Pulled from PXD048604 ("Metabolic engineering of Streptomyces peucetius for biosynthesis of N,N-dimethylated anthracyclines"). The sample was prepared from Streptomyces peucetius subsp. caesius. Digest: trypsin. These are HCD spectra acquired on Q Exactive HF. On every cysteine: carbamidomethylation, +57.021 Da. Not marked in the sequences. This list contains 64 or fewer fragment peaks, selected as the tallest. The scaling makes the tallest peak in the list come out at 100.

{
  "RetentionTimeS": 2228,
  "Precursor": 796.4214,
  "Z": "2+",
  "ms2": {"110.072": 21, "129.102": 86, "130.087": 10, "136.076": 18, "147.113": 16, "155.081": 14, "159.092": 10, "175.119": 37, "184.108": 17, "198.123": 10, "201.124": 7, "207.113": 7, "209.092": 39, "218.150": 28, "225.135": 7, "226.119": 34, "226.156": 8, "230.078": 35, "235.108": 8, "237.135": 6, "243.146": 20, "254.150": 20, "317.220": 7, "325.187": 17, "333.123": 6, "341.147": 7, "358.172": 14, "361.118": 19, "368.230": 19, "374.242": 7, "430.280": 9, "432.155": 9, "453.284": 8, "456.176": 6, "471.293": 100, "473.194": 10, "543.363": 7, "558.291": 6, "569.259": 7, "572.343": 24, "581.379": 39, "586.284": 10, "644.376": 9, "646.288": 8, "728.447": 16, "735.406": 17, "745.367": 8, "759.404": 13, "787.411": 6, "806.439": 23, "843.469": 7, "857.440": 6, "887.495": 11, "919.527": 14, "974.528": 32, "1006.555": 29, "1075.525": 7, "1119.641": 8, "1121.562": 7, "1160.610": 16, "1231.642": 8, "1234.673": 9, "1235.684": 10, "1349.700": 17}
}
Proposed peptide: NKDDLSLAYTPGVAK (0.99)
Mods: none
Formula: C70H114N18O24
Calculated monoisotopic mass: 1590.8253 Da
Matched intensity: 60%
Bond coverage: 13 of 14
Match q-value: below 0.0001
Species: Streptomyces peucetius
Order taken from the database: N1-K2
Fragment annotation: y1-H2O 129.102; y1-NH3 130.087; imm(Y) 136.076; y1 147.113; internal PG 155.081; y2-NH3 201.124; internal AY-CO 207.113; y2 218.150; b2-H2O 225.135; b2-NH3 226.119; internal AY 235.108; b2 243.146; internal PGV 254.150; y3 317.220; internal PGVA 325.187; b3-NH3 341.147; b3 358.172; y4 374.242; b4-NH3 456.176; y5 471.293; b4 473.194; a5 558.291; b5-NH3 569.259; y6 572.343; b5 586.284; y7 735.406; p-H2O++ 787.411; y8 806.439; b8 857.440; y9 919.527; y10 1006.555; y11 1119.641; b10 1121.562; y12 1234.673; y12 iso1 1235.684; y13 1349.700
Likely interfering peptide: DNMAWSKDELVQR (2+), giving y1 175.119; b2 230.078; b3 361.118; b4 432.155; y5 644.376; y6 759.404; y7 887.495; y8 974.528; y9 1160.610; y10 1231.642